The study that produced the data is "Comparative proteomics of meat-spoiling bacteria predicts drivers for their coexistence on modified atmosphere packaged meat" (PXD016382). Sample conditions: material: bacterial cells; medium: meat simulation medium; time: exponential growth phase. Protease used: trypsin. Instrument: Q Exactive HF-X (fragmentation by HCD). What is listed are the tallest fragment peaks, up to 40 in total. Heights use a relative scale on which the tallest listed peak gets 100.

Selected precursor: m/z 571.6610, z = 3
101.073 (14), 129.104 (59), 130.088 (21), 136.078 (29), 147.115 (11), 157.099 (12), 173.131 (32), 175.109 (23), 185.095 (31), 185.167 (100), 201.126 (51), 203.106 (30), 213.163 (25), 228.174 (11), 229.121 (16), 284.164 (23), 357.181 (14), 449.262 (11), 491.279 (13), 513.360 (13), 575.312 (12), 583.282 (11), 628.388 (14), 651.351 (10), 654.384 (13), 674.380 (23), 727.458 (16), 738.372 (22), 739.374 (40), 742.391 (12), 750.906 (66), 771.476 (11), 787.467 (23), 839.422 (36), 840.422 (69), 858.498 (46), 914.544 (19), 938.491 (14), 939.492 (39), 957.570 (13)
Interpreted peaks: [(147.115, "y1 +K"), (513.360, "y4 +RPL"), (628.388, "y5 +D"), (727.458, "y6 +V"), (858.498, "y7 +M"), (957.570, "y8 +V"), (750.906, "y13^2"), (213.163, "b2 +VI"), (129.104, "y1-H2O"), (130.088, "y1-NH3"), (742.391, "y13-NH3^2"), (739.374, "b7-NH3"), (185.167, "a2")]
Best match: VISLDNNVMVDRPLK
Confidence: almost certain
Competing matches: none close
Mods: none
Elemental formula: C74H129N21O23S
Precursor mass error: +18.7 ppm
Matched intensity: 42%
Cleavages seen: 7 of 14
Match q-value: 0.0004
Precursor neutral mass: 1711.961 Da
Probable second peptide in the scan: DLQIVVEEAK/2 at m/z 572.32, with b2 229.121, b3 357.181, y5 575.312, y6 674.380, y7 787.467